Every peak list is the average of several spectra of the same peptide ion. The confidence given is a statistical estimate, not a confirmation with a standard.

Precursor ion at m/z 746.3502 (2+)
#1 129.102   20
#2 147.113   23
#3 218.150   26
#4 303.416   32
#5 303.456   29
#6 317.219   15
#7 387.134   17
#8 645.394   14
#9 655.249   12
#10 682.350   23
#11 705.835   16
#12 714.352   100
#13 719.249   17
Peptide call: Q[Gln->pyro-Glu]M[Oxidation]QM[Oxidation]NAQAEKVAK - 99%
Elemental formula: C60H102N18O22S2
Monoisotopic mass: 1490.6857 Da
Share of listed intensity explained: 71%
Bond coverage: 6 of 12
Protein match: Outer membrane protein assembly factor BamD (bamD, P0AC02)
Protein positions: 224-236
Order taken from the database: Q1-Q3, M4-A6, A8-K10
Fragment assignments:
#1 129.102   20 y1-H2O
#2 147.113   23 y1
#3 218.150   26 y2
#4 303.416   32 ?
#5 303.456   29 ?
#6 317.219   15 y3
#7 387.134   17 b3
#8 645.394   14 y6
#9 655.249   12 b6-CH4SO
#10 682.350   23 ?
#11 705.835   16 ?
#12 714.352   100 precursor-CH4SO²⁺
#13 719.249   17 b6

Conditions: The specimen is from Escherichia coli. Peptide fragmentation: HCD.